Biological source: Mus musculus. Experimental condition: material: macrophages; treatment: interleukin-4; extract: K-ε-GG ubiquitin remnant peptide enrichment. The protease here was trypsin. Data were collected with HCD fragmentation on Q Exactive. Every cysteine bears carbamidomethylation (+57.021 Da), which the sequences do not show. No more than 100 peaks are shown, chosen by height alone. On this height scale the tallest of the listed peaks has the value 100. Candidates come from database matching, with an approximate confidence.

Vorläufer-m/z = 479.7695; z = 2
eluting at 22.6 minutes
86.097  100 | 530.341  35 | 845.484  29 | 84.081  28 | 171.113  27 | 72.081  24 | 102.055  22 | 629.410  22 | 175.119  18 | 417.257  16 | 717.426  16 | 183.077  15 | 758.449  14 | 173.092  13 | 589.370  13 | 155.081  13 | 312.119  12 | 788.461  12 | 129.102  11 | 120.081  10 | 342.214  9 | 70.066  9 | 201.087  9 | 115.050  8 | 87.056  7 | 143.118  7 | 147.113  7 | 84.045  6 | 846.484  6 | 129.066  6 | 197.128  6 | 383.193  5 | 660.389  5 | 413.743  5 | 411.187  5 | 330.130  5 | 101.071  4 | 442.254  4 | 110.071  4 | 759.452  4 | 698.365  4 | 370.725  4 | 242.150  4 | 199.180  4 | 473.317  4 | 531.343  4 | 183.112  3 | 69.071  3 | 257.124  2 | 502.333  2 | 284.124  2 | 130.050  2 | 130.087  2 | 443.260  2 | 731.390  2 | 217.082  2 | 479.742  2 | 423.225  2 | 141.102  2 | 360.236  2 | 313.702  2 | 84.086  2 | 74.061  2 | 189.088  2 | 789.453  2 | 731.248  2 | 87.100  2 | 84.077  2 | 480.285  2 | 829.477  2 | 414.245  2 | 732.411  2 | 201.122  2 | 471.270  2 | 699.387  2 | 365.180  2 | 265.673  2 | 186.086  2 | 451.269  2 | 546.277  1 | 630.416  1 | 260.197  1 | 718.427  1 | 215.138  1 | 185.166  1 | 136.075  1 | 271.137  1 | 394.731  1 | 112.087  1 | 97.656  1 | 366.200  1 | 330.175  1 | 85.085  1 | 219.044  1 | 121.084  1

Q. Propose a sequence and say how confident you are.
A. EAEVLK(gg)R (0.99)

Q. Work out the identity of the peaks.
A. y1 175.119, y2 417.257, y3 530.341, y4 629.410, y5 758.449, b2 201.087, b3 330.130, y5-H2O++ 370.725, b2-H2O 183.077, b3-H2O 312.119, b4-H2O 411.187, a1 102.055, a2 173.092, imm. V 72.081, imm. E-H2O 84.045, imm. L/I 86.097, imm. R-NH3 112.087, imm. L/I M+1 87.100, y3 M+1 531.343, y4 M+1 630.416, y5 M+1 759.452